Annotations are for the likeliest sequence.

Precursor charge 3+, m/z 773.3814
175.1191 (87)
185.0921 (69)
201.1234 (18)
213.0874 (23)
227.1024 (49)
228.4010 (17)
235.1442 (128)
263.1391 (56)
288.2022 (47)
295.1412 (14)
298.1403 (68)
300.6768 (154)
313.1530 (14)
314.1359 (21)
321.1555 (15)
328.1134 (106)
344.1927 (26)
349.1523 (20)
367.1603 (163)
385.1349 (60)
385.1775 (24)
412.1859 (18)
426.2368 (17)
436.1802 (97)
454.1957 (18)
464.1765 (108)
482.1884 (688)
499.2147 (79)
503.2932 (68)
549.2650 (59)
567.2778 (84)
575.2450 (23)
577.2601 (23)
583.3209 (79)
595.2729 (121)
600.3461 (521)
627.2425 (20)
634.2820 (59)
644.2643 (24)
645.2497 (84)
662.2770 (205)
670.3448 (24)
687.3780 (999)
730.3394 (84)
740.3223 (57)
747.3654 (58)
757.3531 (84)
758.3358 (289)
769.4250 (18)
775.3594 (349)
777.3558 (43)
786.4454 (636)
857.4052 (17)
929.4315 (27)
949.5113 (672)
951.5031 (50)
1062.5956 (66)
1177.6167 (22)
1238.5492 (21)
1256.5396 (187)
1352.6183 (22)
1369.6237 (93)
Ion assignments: {"y1 +R": 175.1191, "y2 +I": 288.2022, "y4 +SQ": 503.2932, "y5 +P": 600.3461, "y5++": 300.6768, "y6 +S": 687.3780, "y6++": 344.1927, "y7 +V": 786.4454, "y8 +Y": 949.5113, "y9 +I": 1062.5956, "y10 +D": 1177.6167, "b2 +SP": 185.0921, "b3 +E": 314.1359, "b5 +AN": 499.2147, "b6 +Y": 662.2770, "b7 +L": 775.3594, "b9 +PG": 929.4315, "b12 +PDD": 1256.5396, "b13 +I": 1369.6237, "y5-NH3": 583.3209, "y6-NH3": 670.3448, "y7-NH3": 769.4250, "b4-H2O": 367.1603, "b5-NH3": 482.1884, "b6-H2O": 644.2643, "b6-NH3": 645.2497, "b7-H2O": 757.3531, "b7-NH3": 758.3358, "a6": 634.2820, "a7": 747.3654, "int PD": 213.0874, "int PE": 227.1024, "int YV-CO": 235.1442, "int YV": 263.1391, "int PSQ-H2O": 295.1412, "int PEA": 298.1403, "int PSQ": 313.1530, "int PDD": 328.1134, "int ANY": 349.1523, "int GPDD": 385.1349, "int PSQI": 426.2368, "int PEANY": 575.2450, "int PGPDDI": 595.2729}
Best candidate: SPEANYLPGPDDIYVSPSQIR, 99%
Modified residues: none
Molecular formula: C103H156N26O35
Monoisotopic mass: 2317.1226 Da
Bonds covered: 15 of 20
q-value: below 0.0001
Protein: Transcription termination factor Rho (rho, A0A0H3CG88)
Residues: 126-146
Species: Caulobacter vibrioides
Neutral mass: 2317.122 Da
Stretches of unproven order: S1-P2, A4-N5, P8-G9, P10-D11, S18-Q19

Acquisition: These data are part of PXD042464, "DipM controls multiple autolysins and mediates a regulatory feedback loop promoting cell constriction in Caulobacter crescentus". Material from Caulobacter vibrioides was analysed. Recorded for this sample: strain: NA1000 derivative; material: cells; extract: anti-FLAG co-immunoprecipitation after formaldehyde crosslinking. Protease: trypsin. The instrument was Q Exactive Plus, and the fragmentation method was HCD.